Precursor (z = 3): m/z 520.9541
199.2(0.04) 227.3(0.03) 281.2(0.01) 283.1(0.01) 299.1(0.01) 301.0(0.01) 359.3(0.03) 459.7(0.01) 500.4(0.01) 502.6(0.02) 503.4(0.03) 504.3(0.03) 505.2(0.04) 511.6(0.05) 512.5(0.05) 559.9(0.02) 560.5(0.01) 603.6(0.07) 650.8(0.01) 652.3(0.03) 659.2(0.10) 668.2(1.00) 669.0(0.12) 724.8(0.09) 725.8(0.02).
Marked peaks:
603.6,y11^2
668.2,y12^2 +E
724.8,y13^2 +I
227.3,b2 +LI
199.2,a2
659.2,y12-H2O^2 or y12-NH3^2
Suggested sequence: LIESGQISEETVKK
Assignment confidence: strong, 90%
Mods: none; Molecular formula: C67H117N17O25; Precursor mass error: -0.1 ppm; Intensity explained: 71%; Cleavages seen: 3 of 13

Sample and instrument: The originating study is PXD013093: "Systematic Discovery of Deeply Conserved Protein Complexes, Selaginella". The specimen is from Selaginella moellendorffii. Sample conditions: run type: fraction series; material: green tissue; extract: native protein extract, size exclusion chromatography; fraction: SEC fraction 06. The protease used was trypsin. Instrument for these spectra: Orbitrap Fusion Lumos. Expect fragment mass errors of up to 0.5 m/z.